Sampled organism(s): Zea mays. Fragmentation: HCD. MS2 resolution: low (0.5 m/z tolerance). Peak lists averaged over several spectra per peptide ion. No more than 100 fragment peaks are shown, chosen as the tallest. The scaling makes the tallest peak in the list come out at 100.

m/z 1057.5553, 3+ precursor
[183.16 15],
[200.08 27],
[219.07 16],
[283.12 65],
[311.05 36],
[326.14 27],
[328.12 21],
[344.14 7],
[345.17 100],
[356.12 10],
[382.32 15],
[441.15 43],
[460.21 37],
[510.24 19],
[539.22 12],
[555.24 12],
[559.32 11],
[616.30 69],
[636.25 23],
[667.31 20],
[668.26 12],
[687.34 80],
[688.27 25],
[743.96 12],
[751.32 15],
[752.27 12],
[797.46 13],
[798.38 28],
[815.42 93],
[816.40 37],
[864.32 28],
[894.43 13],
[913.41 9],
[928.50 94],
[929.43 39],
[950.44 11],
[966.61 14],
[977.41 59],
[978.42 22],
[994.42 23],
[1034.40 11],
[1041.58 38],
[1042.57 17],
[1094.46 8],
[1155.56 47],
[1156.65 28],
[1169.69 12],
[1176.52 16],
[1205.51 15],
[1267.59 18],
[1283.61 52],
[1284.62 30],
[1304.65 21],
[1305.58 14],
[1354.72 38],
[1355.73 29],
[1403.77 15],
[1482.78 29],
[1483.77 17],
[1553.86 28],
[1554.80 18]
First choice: M(+15.99)YPEVDLIGGNVVTIAQAQNLIQAGVDGLR
Conf.: secure, 99%
Could also be: n/a
Modified residues: oxidation on M1
Share of listed intensity explained: 79%
Bonds covered: 22 of 29
Order not fixed by the main ion series: M1-Y2, P3-V5, G10-N11, T14-I15, G28-R30
Marked peaks:
- 283.12: a2
- 311.05: b2
- 328.12: y3-NH3
- 344.14: y7 2+
- 345.17: y3
- 460.21: y4
- 559.32: y5
- 616.30: y6
- 636.25: b5
- 687.34: y7
- 688.27: y7 13C
- 751.32: b6
- 797.46: y8-H2O
- 798.38: y8-NH3
- 815.42: y8
- 816.40: y8 13C
- 864.32: b7
- 928.50: y9
- 929.43: y9 13C
- 977.41: b8
- 978.42: b8 13C
- 1034.40: b9
- 1041.58: y10
- 1042.57: y10 13C
- 1155.56: y11
- 1156.65: y11 13C
- 1169.69: b22-H2O 2+
- 1205.51: b11
- 1283.61: y12
- 1284.62: y12 13C
- 1304.65: b12
- 1305.58: b12 13C
- 1354.72: y13
- 1355.73: y13 13C
- 1403.77: b13
- 1482.78: y14
- 1483.77: y14 13C
- 1553.86: y15
- 1554.80: y15 13C